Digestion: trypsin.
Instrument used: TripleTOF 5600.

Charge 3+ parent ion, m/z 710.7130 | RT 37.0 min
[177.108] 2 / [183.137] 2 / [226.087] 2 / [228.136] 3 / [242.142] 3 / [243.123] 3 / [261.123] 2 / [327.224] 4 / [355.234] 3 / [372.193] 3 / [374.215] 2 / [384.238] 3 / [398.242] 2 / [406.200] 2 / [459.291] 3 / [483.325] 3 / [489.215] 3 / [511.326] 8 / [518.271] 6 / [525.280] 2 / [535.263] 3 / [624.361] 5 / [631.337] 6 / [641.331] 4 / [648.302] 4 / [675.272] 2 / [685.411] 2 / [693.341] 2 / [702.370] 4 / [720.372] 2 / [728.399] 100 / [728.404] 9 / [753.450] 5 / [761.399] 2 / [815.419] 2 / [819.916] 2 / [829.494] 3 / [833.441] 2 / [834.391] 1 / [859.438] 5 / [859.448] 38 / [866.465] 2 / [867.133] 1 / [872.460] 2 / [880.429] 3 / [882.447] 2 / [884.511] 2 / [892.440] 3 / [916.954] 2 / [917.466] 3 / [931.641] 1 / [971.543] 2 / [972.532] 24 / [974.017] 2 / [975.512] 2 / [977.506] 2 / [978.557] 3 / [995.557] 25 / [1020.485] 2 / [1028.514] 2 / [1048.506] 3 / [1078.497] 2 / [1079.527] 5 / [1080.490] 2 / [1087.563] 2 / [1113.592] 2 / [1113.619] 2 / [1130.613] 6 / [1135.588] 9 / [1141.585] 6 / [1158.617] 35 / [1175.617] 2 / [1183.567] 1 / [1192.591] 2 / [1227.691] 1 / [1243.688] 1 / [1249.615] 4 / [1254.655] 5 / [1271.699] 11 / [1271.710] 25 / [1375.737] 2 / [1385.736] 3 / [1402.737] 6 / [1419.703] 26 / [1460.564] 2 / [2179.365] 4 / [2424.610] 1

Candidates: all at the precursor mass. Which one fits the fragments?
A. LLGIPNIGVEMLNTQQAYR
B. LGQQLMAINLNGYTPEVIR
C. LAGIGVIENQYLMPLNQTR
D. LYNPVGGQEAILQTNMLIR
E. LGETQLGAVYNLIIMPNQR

C fits best.

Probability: 99%
Annotation:
- int LN, 228.136
- b4+, 355.234
- a6+, 483.325
- b6+, 511.326
- y4+, 518.271
- y6+, 728.404
- b8+, 753.450
- y7+, 859.448
- y8+, 972.532
- b10+, 995.557
- a11+, 1130.613
- y9+, 1135.588
- b11-NH3+, 1141.585
- b11+, 1158.617
- a12+, 1243.688
- b12+, 1271.699
- b13+, 1402.737